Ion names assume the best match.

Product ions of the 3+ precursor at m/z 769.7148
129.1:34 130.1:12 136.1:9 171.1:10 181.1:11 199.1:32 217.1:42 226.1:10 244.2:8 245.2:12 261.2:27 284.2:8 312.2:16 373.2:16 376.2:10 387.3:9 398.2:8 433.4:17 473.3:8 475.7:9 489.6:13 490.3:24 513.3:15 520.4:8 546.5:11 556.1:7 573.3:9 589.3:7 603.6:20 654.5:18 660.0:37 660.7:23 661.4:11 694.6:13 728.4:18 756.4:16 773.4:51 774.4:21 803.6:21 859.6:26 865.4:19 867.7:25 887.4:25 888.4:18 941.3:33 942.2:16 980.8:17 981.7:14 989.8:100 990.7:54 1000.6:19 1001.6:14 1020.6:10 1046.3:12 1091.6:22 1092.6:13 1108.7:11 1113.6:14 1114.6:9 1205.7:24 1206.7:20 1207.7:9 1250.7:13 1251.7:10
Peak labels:
| m/z | ion |
|---|---|
| 261.2 | y2 |
| 376.2 | y3 |
| 490.3 | y4 |
| 773.4 | y6 |
| 387.3 | y6++ |
| 887.4 | y7 |
| 1000.6 | y8 |
| 1113.6 | y9 |
| 1250.7 | y10 |
| 694.6 | y11++ |
| 803.6 | y13++ |
| 867.7 | y14++ |
| 941.3 | y15++ |
| 989.8 | y16++ |
| 660.0 | y16+++ |
| 1046.3 | y17++ |
| 217.1 | b2 |
| 654.5 | b11++ |
| 129.1 | y1-H2O |
| 473.3 | y4-NH3 |
| 756.4 | y6-NH3 |
| 199.1 | b2-H2O |
| 312.2 | b3-H2O |
| 520.4 | b9-H2O++ |
| 774.4 | y6 isotope |
| 888.4 | y7 isotope |
| 1001.6 | y8 isotope |
| 1114.6 | y9 isotope |
| 1251.7 | y10 isotope |
Sequence: ESLPFQFAHHLLNPWNDNK
Confidence: 99%
Modified residues: none; Theoretical neutral mass: 2306.1232 Da; Precursor mass error: -0.3 ppm; Bonds covered: 14 of 18; Source protein: 3'-5' RNA helicase YTHDC2 (YTHDC2, Q9H6S0); Taxon: Homo sapiens; Neutral mass: 2306.123 Da; Order taken from the database: E1-S2, F7-A8, P14-W15, N18-K19

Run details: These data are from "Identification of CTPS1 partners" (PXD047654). The material is from Homo sapiens. Conditions of this sample: strain: HEK293T; material: cells; extract: GFP-Trap immunoprecipitate, on-bead tryptic digest. The proteins had been digested by trypsin. Setup: Orbitrap Fusion, HCD. Fragment masses are of low resolution, good to about 0.5 m/z.